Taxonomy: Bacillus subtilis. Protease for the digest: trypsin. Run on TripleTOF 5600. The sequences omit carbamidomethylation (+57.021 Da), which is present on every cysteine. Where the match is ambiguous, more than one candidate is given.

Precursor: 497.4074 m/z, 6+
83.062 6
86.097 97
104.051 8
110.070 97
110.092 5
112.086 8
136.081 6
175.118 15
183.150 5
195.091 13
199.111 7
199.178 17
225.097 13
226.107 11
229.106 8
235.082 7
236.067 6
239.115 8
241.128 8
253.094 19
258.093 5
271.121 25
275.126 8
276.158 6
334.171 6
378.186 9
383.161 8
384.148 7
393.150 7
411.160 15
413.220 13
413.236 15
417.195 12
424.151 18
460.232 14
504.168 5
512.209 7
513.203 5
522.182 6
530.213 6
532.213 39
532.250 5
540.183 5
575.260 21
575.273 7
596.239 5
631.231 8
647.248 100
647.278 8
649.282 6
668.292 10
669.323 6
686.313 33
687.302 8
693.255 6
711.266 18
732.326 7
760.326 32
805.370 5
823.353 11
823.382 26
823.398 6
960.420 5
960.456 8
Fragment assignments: L/I immonium 86.097, M immonium 104.051, H immonium 110.070, R-NH3 immonium 112.086, y1 175.118, DH-CO internal 225.097, HT internal 239.115, DH internal 253.094, b2-NH3 271.121, HH internal 275.126, GNDP internal 384.148, HGTD internal 411.160, y3 413.220, b3 417.195, b4 532.213, b5 647.248, y6 686.313, b6 760.326, y7-H2O 805.370, y7 823.382, y8 960.456
Rank 1: MREDDLLIITADHGNDPIHHGTDHTR (90%)
Molecular formula: C124H195N41O43S; Monoisotopic mass: 2978.4053 Da; Precursor mass error: -1.5 ppm; Matched intensity: 62%; Cleavages seen: 9 of 25; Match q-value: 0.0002; Protein's organism: Bacillus subtilis; Order not shown by the fragments: M1-E3, L7-I18, G21-D23, H24-T25